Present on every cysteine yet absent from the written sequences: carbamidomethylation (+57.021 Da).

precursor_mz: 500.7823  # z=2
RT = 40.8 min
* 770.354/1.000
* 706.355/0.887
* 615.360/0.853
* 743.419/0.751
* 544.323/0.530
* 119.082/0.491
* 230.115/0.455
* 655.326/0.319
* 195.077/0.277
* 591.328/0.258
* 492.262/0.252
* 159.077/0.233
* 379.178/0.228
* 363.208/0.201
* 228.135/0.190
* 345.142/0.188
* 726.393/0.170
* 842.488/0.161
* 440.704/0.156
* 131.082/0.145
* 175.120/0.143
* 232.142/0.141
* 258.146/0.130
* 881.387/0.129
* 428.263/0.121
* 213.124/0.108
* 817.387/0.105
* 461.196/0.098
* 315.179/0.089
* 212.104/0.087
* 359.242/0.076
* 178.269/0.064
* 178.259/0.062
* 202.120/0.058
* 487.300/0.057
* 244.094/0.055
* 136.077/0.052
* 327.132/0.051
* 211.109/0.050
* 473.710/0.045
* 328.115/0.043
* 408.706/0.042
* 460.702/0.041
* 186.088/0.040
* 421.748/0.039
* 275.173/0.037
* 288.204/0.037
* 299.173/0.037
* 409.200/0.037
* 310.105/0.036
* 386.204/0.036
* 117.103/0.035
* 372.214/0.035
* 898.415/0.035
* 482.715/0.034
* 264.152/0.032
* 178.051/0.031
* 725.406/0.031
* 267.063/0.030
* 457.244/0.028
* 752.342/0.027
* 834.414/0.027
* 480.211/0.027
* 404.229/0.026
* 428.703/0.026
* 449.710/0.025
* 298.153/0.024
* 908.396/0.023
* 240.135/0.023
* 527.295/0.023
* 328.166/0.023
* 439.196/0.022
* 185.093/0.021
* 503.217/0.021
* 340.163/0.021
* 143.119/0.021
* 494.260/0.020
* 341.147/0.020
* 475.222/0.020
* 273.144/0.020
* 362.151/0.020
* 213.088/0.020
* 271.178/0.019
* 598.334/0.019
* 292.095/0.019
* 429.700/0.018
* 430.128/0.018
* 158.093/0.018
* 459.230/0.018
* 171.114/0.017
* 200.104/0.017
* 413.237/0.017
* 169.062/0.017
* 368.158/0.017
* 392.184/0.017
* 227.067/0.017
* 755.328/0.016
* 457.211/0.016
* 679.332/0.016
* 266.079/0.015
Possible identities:
#1 SAVQAGQALR [99%]
Elemental formula: C41H73N15O14 | Precursor error: +3.9 ppm | Matched intensity: 33% | Observed mass: 999.550 Da
Fragment ions: 615.360 is y6 | 743.419 is y7 | 544.323 is y5 | 159.077 is b2 | 726.393 is y7-NH3 | 842.488 is y8 | 131.082 is a2 | 175.120 is y1 | 258.146 is b3 | 359.242 is y3 | 487.300 is y4 | 421.748 is y8^2 | 288.204 is y2 | 299.173 is int AVQ | 386.204 is b4 | 372.214 is y7^2 | 264.152 is y5-NH3^2 | 457.244 is b5 | 240.135 is b3-H2O | 527.295 is y5-NH3 | 328.166 is int AGQA | 271.178 is y2-NH3 | 598.334 is y6-NH3 | 158.093 is y1-NH3 | 413.237 is y8-NH3^2
Apparently also in the isolation window: TQDYIM(ox)GR, 2+, precursor 500.23. Ions: 230.115 is b2 | 232.142 is y2 | 345.142 is b3 | 379.178 is y3 | 492.262 is y4 | 655.326 is y5 | 770.354 is y6 | 898.415 is y7

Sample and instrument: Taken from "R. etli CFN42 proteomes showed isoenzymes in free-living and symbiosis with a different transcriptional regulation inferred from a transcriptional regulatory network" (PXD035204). Sampled organism(s): Rhizobium etli CFN 42. Proteins were cut into peptides with trypsin. Which instrument and fragmentation? LTQ and HCD.